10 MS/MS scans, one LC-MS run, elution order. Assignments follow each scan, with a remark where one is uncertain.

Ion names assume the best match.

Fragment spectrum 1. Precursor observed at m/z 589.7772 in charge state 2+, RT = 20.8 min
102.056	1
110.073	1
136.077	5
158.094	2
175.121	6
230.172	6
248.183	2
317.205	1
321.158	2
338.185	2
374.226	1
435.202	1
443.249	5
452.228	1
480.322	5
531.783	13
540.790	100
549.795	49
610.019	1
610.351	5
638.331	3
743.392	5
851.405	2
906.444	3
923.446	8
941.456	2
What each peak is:
  175.121 y1 +R
  338.185 y2 +Y
  452.228 y3 +N
  638.331 y5 +VS
  317.205 b1 +(tmt)-S
  374.226 b2 +G
  158.094 y1-17
  321.158 y2-17
  435.202 y3-17
  443.249 b3-98
  743.392 b6-98
  540.790 prec-98^2
  136.077 imm(Y)
  230.172 intact tag
Assignment: (tmt)-SGS(ph)VSNYR (prob. 98%)
Calculated monoisotopic mass: 1177.5332 Da; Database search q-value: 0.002; From protein: 5'-AMP-activated protein kinase catalytic subunit alpha-1 (PRKAA1, Q13131); Order not fixed by the main ion series: V4-S5

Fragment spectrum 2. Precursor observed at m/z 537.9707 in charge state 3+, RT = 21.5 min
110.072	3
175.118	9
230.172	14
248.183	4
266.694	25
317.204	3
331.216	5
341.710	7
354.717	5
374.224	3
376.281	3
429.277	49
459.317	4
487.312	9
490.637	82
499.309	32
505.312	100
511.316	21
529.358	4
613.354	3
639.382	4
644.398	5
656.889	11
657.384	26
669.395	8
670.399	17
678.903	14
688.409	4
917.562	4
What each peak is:
  175.118 y1 +R
  266.694 y2^2 +K(tmt)
  331.216 y3^2 +E
  429.277 y5^2 +PV
  317.204 b1 +(tmt)-S
  374.224 b2 +G
  487.312 b3 +I
  644.398 y3-17
  657.384 b5-98
  459.317 a3
  505.312 prec-98^3
  230.172 intact tag
Assignment: (tmt)-SGITS(ph)PVEK(tmt)R (prob. 90%); else (tmt)-SGIT(ph)SPVEK(tmt)R (prob. 10%)
The peaks do not settle the modification site.
Calculated monoisotopic mass: 1610.8799 Da; From protein: Histone-lysine N-methyltransferase 2D (KMT2D, O14686); Order not fixed by the main ion series: T4-S5, P6-V7

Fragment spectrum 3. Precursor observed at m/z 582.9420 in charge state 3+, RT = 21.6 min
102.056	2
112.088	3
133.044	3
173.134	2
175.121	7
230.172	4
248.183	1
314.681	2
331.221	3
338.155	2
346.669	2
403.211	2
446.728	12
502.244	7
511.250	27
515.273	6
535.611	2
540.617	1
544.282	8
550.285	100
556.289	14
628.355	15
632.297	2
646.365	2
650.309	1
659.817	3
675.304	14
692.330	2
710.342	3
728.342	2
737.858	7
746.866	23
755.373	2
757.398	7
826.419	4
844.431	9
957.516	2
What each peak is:
  175.121 y1 +R
  692.330 y5
  346.669 y5^2
  403.211 y6^2 +I
  446.728 y7^2 +S
  511.250 y8^2 +E
  331.221 b1 +(tmt)-T
  515.273 y4-17
  675.304 y5-17
  338.155 y5-17^2
  502.244 y8-18^2
  659.817 y11-98^2
  628.355 b4-98
  757.398 b5-98
  844.431 b6-98
  957.516 b7-98
  550.285 prec-98^3
  102.056 imm(E)
  112.088 imm(R-17)
  133.044 imm(C(cam))
  230.172 intact tag
Assignment: (tmt)-TLS(ph)DESIC(cam)SNRR (prob. 80%); else (tmt)-T(ph)LSDESIC(cam)SNRR (prob. 15%)
The peaks do not settle the modification site.
From protein: Signal-induced proliferation-associated 1-like protein 2 (SIPA1L2, Q9P2F8)

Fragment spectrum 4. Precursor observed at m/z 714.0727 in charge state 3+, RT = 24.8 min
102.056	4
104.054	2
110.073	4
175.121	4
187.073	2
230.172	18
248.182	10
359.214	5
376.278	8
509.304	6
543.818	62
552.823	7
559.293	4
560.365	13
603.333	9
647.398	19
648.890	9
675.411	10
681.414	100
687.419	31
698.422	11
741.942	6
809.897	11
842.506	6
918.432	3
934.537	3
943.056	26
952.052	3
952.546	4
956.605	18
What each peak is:
  376.278 y1 +K(tmt)
  560.365 y3 +PS
  647.398 y4 +S
  956.605 y7 +PLV
  359.214 b1 +(tmt)-E
  559.293 b3 +AE
  509.304 b5^2 +TK(tmt)
  842.506 y12-98^2
  543.818 b6-98^2
  648.890 b8-98^2
  698.422 b9-98^2
  741.942 b10-98^2
  681.414 prec-98^3
  102.056 imm(E)
  230.172 intact tag
Assignment: (tmt)-EAETK(tmt)S(ph)PLVSPSK(tmt) (prob. 99%)
Calculated monoisotopic mass: 2139.1797 Da; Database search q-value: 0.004; From protein: Beta-adducin (ADD2, P35612); Order not fixed by the main ion series: A2-E3, T4-K5, P7-V9, P11-S12

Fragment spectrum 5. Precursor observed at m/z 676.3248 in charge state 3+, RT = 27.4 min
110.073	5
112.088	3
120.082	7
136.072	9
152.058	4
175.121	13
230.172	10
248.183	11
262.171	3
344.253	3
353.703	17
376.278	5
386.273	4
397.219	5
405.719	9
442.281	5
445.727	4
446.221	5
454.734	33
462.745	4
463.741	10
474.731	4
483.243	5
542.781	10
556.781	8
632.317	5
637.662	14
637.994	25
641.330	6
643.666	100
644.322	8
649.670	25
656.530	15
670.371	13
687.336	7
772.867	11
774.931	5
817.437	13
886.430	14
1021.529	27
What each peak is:
  175.121 y1 +R
  442.281 y4 +GPL
  670.371 y6 +NN
  817.437 y7 +F
  1021.529 y9 +GF
  386.273 b1 +(tmt)-R
  262.171 b2^2 +H
  353.703 b4-98^2
  397.219 b5-98^2
  454.734 b6-98^2
  483.243 b7-98^2
  556.781 b8-98^2
  687.336 b10-98^2
  772.867 b12-98^2
  643.666 prec-98^3
  110.073 imm(H)
  112.088 imm(R-17)
  120.082 imm(F)
  230.172 intact tag
Assignment: (tmt)-RHNS(ph)SDGFFNNGPLR (prob. 90%); else (tmt)-RHNSS(ph)DGFFNNGPLR (prob. 10%)
The peaks do not settle the modification site.
Calculated monoisotopic mass: 2025.9373 Da; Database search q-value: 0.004; From protein: Vasculin-like protein 1 (GPBP1L1, Q9HC44); Order not fixed by the main ion series: N3-D6, G7-F8, G12-L14

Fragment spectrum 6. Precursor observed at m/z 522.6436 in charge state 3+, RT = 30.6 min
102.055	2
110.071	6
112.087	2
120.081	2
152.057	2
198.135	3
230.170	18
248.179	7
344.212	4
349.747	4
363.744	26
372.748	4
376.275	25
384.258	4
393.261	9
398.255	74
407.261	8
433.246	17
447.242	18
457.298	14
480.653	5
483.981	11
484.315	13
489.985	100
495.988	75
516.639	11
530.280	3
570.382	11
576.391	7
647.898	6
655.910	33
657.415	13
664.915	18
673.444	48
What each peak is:
  376.275 y1 +K(tmt)
  576.391 y3 +SI
  673.444 y4 +P
  344.212 b1 +(tmt)-N
  457.298 b2 +L
  570.382 b3 +L
  363.744 b4^2 +R
  447.242 b5^2 +S(ph)
  398.255 b5-98^2
  530.280 b7-18^2
  489.985 prec-98^3
  516.639 prec-18^3
  112.087 imm(R-17)
  230.170 intact tag
Assignment: (tmt)-NLLRS(ph)PSIK(tmt) (prob. 99%)
Calculated monoisotopic mass: 1564.9108 Da; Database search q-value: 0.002; From protein: Mitogen-activated protein kinase-binding protein 1 (MAPKBP1, O60336); Order not fixed by the main ion series: S7-I8

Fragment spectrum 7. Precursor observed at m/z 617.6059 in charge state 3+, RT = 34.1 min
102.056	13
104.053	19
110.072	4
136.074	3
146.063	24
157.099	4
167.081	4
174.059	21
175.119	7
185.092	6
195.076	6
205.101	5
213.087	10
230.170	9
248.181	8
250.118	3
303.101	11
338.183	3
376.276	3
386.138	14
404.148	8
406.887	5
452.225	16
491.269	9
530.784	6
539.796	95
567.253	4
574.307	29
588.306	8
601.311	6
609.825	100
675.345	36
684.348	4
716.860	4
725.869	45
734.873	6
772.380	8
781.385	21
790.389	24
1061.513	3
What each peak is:
  175.119 y1 +R
  338.183 y2 +Y
  452.225 y3 +N
  567.253 y4 +D
  491.269 y6^2 +GK(tmt)
  539.796 y7^2 +P
  174.059 b1 +(ac)-M
  303.101 b2 +E
  404.148 b3 +T
  574.307 y8-98^2
  609.825 y9-98^2
  675.345 y10-98^2
  725.869 y11-98^2
  790.389 y12-98^2
  386.138 b3-18
  146.063 a1
  102.056 imm(E)
  104.053 imm(M)
  136.074 imm(Y)
  230.170 intact tag
Assignment: (ac)-METMAS(ph)PGK(tmt)DNYR (prob. 99%)
Calculated monoisotopic mass: 1849.7943 Da; From protein: Importin subunit alpha-7 (KPNA6, O60684); Order not fixed by the main ion series: M4-S6, G8-K9

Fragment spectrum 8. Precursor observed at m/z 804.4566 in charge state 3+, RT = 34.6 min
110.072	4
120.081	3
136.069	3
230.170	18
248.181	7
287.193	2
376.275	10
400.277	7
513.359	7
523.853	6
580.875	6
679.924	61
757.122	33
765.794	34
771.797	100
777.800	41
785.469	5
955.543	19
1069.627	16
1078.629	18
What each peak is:
  376.275 y1 +K(tmt)
  523.853 y5^2
  580.875 y6^2 +N
  679.924 y8^2 +PT
  287.193 b1 +(tmt)-G
  400.277 b2 +L
  513.359 b3 +L
  785.469 b6 +SGQ
  955.543 b8-98
  771.797 prec-98^3
  230.170 intact tag
Assignment: (tmt)-GLLSGQTS(ph)PTNAK(tmt)LEK(tmt) (prob. 90%); else (tmt)-GLLSGQT(ph)SPTNAK(tmt)LEK(tmt) (prob. 5%)
The peaks do not settle the modification site.
Calculated monoisotopic mass: 2410.3441 Da; From protein: BLOC-1-related complex subunit 5 (BORCS5, Q969J3); Order not fixed by the main ion series: S4-Q6, T7-S8, P9-T10, A12-E15

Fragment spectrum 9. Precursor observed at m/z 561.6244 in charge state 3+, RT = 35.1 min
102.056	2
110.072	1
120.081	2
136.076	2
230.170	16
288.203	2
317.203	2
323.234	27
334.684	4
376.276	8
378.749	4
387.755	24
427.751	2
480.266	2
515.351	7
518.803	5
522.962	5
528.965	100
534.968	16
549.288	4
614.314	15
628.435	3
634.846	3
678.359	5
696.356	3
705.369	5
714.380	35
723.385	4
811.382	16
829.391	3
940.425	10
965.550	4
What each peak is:
  376.276 y1 +K(tmt)
  323.234 y3^2 +IR
  387.755 y4^2 +E
  518.803 y6^2 +FD
  317.203 b1 +(tmt)-S
  480.266 b2 +Y
  515.351 y2-17
  628.435 y3-17
  378.749 y4-18^2
  634.846 y8-98^2
  549.288 b3-98
  696.356 b4-98
  811.382 b5-98
  940.425 b6-98
  528.965 prec-98^3
  102.056 imm(E)
  120.081 imm(F)
  136.076 imm(Y)
  230.170 intact tag
Assignment: (tmt)-SYS(ph)FDEIRK(tmt) (prob. 99%)
Calculated monoisotopic mass: 1681.8482 Da; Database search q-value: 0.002; From protein: Nicotinamide phosphoribosyltransferase (NAMPT, P43490); Order not fixed by the main ion series: F4-D5, I7-R8

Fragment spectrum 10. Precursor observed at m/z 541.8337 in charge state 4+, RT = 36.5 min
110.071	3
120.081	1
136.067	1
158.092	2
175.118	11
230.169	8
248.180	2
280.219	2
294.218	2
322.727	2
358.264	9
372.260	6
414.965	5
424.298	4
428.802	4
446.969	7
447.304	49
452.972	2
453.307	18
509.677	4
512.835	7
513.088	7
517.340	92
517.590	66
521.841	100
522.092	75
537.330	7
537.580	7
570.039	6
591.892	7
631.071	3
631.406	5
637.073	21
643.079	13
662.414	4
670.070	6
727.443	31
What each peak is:
  175.118 y1 +R
  727.443 y7
  294.218 b1^2 +(tmt)-K(tmt)
  322.727 b2^2 +G
  372.260 b3^2 +V
  428.802 b4^2 +L
  424.298 b6^3 +GK(tmt)
  158.092 y1-17
  662.414 y11-98^2
  517.340 prec-98^4
  537.330 prec-18^4
  537.580 prec-17^4
  230.169 intact tag
  517.590 prec-98^4 13C
Assignment: (tmt)-K(tmt)GVLGK(tmt)S(ph)PLSALAR (prob. 98%)
Calculated monoisotopic mass: 2163.3113 Da; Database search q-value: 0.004; From protein: Myb-binding protein 1A (MYBBP1A, Q9BQG0); Order not fixed by the main ion series: G5-K6, P8-A13

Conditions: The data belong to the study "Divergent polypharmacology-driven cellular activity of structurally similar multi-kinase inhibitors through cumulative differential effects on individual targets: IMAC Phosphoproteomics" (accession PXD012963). The sample analysed here came from Homo sapiens. Sample conditions: strain: NCI-H1155; material: cells; health: lung cancer cell line; dose: 1 µM; time: 3 h; extract: IMAC phosphopeptide enrichment; tmt channels: DMSO vehicle, foretinib, cabozantinib (duplicates each). Digestion was done with trypsin. Which instrument? Q Exactive.